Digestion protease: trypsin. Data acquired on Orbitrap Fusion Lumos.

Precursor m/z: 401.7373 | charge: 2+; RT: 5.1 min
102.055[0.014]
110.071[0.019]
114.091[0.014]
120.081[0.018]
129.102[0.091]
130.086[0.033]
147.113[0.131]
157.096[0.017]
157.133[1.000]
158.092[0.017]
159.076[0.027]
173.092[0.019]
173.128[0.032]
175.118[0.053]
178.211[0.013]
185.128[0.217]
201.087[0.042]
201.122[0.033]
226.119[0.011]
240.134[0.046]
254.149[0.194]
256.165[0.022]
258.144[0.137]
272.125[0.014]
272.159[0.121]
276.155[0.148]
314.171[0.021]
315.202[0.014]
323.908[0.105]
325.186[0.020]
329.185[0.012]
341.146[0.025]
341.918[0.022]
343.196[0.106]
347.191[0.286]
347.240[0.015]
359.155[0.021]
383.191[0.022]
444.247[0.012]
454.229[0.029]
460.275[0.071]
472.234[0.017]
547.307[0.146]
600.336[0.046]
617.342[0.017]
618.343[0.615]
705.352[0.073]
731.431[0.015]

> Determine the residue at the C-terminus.
Residue: lysine (K).

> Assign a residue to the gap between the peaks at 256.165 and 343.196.
Between the peaks lies a gap of 87.031, matching serine (S), for which the residue mass is 87.032.

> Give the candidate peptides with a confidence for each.
AIASIAEK
ID confidence: 0.99
Close rivals: nothing close

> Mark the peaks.
a2 (157.13) | y6 (618.34) | y3 (347.19) | b2 (185.13) | int(IAS-H2O) (254.15) | y2 (276.16) | y5 (547.31) | y2-H2O (258.14) | y1 (147.11) | int(IAS) (272.16) | b4 (343.20) | y1-H2O (129.10) | y4 (460.28) | y6-H2O (600.34) | int(AE) (201.09) | y1-NH3 (130.09) | int(SI) (201.12) | int(SI-CO) (173.13) | int(AS) (159.08) | b3 (256.17) | int(IAE) (314.17) | b4-H2O (325.19) | int(AE-CO) (173.09) | y7 (731.43) | a4 (315.20) | immonium E (102.06) | y3-H2O (329.19)

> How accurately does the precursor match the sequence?
m/z (calc) = 401.7371; error = +0.5 ppm.